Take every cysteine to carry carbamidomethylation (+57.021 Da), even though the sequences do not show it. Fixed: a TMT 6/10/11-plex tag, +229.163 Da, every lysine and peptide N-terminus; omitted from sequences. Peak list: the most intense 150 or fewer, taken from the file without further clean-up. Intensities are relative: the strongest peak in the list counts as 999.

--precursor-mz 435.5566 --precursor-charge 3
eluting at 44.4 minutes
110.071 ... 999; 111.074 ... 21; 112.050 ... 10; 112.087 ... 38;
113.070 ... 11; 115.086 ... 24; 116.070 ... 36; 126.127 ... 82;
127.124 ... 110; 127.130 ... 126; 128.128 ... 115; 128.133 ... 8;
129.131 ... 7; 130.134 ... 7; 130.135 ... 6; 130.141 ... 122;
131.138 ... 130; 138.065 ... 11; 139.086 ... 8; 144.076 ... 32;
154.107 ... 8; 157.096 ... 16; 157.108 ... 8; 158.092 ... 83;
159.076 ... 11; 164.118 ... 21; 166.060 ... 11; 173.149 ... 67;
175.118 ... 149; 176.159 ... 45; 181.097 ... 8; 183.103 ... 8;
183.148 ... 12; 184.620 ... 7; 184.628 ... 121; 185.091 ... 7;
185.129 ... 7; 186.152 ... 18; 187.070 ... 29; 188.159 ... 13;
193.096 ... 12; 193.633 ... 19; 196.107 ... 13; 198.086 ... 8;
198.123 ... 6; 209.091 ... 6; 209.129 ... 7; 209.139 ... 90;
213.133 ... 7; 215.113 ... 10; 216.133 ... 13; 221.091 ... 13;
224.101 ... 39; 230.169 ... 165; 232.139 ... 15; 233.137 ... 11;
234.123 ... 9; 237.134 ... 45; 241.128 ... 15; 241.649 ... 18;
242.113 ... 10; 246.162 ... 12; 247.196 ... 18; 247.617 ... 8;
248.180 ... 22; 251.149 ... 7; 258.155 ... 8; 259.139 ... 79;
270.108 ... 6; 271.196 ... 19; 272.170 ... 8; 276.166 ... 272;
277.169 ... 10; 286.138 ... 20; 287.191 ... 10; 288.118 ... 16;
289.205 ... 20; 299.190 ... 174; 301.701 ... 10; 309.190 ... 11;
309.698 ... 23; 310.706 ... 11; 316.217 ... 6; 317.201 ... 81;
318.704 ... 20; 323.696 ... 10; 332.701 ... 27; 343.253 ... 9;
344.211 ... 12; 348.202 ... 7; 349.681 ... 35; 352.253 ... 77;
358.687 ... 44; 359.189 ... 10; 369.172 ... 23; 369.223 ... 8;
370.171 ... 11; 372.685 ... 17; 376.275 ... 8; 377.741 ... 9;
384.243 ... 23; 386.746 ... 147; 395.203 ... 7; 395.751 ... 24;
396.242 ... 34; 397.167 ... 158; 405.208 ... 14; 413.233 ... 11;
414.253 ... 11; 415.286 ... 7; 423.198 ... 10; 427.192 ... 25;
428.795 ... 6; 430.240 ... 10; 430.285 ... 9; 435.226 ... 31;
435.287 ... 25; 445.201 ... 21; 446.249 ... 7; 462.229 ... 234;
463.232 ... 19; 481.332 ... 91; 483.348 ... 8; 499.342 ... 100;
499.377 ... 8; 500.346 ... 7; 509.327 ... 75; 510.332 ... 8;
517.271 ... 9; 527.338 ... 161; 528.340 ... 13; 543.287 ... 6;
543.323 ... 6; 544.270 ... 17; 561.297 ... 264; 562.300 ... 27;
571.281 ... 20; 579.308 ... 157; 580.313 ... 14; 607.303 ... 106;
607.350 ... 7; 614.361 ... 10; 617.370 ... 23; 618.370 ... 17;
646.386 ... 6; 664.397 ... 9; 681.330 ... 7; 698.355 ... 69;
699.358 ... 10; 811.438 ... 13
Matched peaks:
110.071,immonium H
111.074,immonium H+i
112.087,immonium R-NH3
126.127,reporter
127.124,reporter
127.130,reporter
128.128,reporter
128.133,reporter
129.131,reporter
130.134,reporter
130.135,reporter
130.141,reporter
131.138,reporter
157.096,int(VG)
157.108,y1-H2O
158.092,y1-NH3
159.076,int(GE-CO)
175.118,y1
187.070,int(GE)
209.139,int(HV-CO)
230.169,cleaved tag
237.134,int(HV)
251.149,int(LH)
258.155,y2-H2O
259.139,y2-NH3
270.108,int(GET-H2O)
276.166,y2
277.169,y2+i
286.138,int(VGE)
288.118,int(GET)
323.696,b4-H3PO4(2+)
348.202,int(PLH)
349.681,y6(2+)
369.172,a1
372.685,b4(2+)
396.242,b2-H3PO4
397.167,b1
405.208,y3
423.198,int(HVGE)
445.201,y4-NH3
462.229,y4
463.232,y4+i
509.327,b3-H3PO4
510.332,b3-H3PO4+i
543.287,y5-H2O
544.270,y5-NH3
561.297,y5
562.300,y5+i
579.308,a3
580.313,a3+i
607.303,b3
646.386,b4-H3PO4
681.330,y6-NH3
698.355,y6
699.358,y6+i
811.438,y7
Peptide candidates:
- S(+79.97)PLHVGETR | 99%
Molecular formula: C50[13C]4H91N15[15N]O19P
Theoretical neutral mass: 1303.6489 Da
Precursor error: -0.7 ppm
Intensity explained: 65%
Cleavages seen: 8 of 8
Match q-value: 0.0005
Precursor neutral mass: 1303.648 Da
Order taken from the database: none

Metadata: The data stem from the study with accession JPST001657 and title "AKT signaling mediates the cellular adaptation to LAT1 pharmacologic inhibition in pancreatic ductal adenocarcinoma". Source species: Homo sapiens. The study asks how pancreatic cancer cells adapt to pharmacologic inhibition of the amino acid transporter LAT1. MIA PaCa-2 cells were treated with the LAT1 inhibitor JPH203, and a second experiment combined it with the AKT inhibitor MK-2206. Each experiment is one TMT-multiplexed set: the phosphoproteomics set was enriched by IMAC and run as several fractions, and the combination set was run as two runs. Proteins were proteolysed with trypsin. Analysis was carried out on Q Exactive.